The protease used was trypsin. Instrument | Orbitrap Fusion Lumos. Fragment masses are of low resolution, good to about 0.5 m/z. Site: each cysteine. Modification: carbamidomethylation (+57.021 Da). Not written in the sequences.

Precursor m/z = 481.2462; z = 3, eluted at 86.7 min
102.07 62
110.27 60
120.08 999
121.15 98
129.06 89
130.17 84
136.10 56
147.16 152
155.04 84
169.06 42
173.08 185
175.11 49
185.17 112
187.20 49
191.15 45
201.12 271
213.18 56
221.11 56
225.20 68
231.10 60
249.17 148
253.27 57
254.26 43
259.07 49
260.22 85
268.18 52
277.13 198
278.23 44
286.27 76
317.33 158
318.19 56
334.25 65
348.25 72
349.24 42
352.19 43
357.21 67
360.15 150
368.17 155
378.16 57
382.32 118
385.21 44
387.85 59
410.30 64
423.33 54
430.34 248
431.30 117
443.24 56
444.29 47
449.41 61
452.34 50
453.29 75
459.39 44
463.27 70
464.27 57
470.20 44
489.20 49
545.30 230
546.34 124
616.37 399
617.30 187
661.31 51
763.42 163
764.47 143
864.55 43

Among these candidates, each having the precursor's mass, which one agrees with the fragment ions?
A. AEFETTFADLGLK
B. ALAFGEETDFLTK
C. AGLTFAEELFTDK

AEFETTFADLGLK, labeled A. Matching b and y ions: 12 for A, 3 for B and 2 for C.

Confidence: confident, 99%
Labelled peaks: 147.16 y1, 260.22 y2, 317.33 y3, 430.34 y4, 545.30 y5, 616.37 y6, 763.42 y7, 382.32 y7(2+), 864.55 y8, 201.12 b2, 348.25 b3, 129.06 y1-H2O, 661.31 b6-H2O, 173.08 a2, 120.08 Imm-F, 617.30 y6+i